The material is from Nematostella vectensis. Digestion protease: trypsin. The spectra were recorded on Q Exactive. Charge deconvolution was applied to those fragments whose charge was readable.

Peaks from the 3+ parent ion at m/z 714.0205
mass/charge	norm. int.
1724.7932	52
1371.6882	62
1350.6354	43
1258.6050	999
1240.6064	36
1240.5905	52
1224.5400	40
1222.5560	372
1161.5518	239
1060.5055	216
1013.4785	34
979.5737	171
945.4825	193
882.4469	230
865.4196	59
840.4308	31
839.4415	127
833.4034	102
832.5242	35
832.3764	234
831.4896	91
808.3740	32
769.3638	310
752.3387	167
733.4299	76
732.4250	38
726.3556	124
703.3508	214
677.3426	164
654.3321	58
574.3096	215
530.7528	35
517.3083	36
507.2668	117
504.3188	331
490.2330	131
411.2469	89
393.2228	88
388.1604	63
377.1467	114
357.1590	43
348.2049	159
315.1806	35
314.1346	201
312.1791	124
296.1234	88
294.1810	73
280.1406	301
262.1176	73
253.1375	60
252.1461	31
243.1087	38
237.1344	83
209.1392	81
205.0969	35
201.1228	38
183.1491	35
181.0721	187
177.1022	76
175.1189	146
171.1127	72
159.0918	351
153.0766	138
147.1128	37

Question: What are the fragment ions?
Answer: {"y1": 175.1189, "y2": 312.1791, "y3": 411.2469, "y4": 574.3096, "y5": 703.3508, "y7": 945.4825, "y8": 1060.5055, "y8++": 530.7528, "b2": 237.1344, "a2": 209.1392}

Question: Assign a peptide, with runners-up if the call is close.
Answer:
* HVINYDLPQDIEEYVHR | 99%

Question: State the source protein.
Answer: RNA helicase (J7GY52), residues 767 to 783; number of other genes with the same peptide: 2.

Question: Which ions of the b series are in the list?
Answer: b2.